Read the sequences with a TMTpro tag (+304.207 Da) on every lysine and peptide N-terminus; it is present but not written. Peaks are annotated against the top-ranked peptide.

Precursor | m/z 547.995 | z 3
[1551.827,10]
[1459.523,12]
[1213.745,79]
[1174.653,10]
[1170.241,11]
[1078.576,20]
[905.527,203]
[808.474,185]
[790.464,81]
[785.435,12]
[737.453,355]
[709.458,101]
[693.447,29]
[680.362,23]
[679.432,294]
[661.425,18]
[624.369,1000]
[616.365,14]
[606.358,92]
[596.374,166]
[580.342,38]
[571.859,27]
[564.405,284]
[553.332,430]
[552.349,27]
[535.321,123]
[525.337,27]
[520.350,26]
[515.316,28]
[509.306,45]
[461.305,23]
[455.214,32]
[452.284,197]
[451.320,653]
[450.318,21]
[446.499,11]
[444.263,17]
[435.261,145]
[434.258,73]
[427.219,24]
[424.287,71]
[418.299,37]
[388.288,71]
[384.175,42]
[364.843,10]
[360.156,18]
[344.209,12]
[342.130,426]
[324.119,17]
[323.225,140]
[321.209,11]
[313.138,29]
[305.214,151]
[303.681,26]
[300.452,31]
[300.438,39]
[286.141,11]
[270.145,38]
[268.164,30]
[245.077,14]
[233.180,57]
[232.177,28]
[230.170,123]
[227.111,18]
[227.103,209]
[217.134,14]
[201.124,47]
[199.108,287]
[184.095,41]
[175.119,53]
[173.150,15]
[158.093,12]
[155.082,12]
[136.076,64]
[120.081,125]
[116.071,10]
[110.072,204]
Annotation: 451.320 -> y1 +K, 564.405 -> y2 +L, 679.432 -> y3 +D, 808.474 -> y4 +E, 905.527 -> y5 +P, 452.284 -> b1 +F, 553.332 -> b2 +T, 624.369 -> b3 +A, 737.453 -> b4 +L, 1078.576 -> b7 +PED, 661.425 -> y3-H2O, 790.464 -> y4-H2O, 444.263 -> y5-H2O^2+, 535.321 -> b2-H2O, 606.358 -> b3-H2O, 424.287 -> a1, 525.337 -> a2, 596.374 -> a3, 709.458 -> a4, 199.108 -> internal PE-CO, 227.103 -> internal PE, 245.077 -> internal ED, 324.119 -> internal PED-H2O, 342.130 -> internal PED, 455.214 -> internal LPED, 120.081 -> immonium F, 305.214 -> tag ion
ID: FTALPEDLK (near certain)
Theoretical neutral mass: 1640.9635 Da
Share of listed intensity explained: 74%
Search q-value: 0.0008
Organism: Homo sapiens
Order not shown by the fragments: none

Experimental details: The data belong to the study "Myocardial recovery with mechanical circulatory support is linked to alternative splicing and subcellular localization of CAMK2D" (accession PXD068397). Source organism: Homo sapiens. enzyme=trypsin. The instrument in this experiment was Q Exactive HF-X. Note that fragments of known charge are reported as if singly charged.